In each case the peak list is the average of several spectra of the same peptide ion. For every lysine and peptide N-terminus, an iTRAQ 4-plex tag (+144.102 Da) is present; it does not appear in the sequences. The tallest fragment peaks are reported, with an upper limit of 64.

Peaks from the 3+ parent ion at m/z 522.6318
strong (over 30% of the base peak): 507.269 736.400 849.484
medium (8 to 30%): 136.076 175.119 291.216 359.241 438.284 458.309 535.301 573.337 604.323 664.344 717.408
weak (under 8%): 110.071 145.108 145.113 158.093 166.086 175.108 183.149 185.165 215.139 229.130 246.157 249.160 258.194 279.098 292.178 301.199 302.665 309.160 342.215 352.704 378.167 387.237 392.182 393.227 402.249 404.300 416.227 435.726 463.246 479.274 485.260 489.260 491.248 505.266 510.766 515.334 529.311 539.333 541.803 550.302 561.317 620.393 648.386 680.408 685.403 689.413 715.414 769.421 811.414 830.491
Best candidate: FTNPLLYDVIAR, probability 0.99
Modified residues: only the fixed ones
Matched intensity: 67%
Bond coverage: 11 of 11
Labelled peaks: 136.076 [imm(Y)], 145.108 [intact tag], 158.093 [y1-NH3], 175.119 [y1], 229.130 [y2-NH3], 246.157 [y2], 279.098 [int(YD)], 292.178 [b1], 342.215 [y3-NH3], 359.241 [y3], 378.167 [int(YDV)], 392.182 [int(LYD)], 393.227 [b2], 458.309 [y4], 479.274 [a3], 489.260 [b3-H2O], 491.248 [int(LYDV)], 505.266 [int(LLYD)], 507.269 [b3], 573.337 [y5], 604.323 [b4], 689.413 [a5], 717.408 [b5], 736.400 [y6], 830.491 [b6], 849.484 [y7]

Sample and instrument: The specimen is from Plasmodium falciparum. The peptide ions were fragmented by HCD.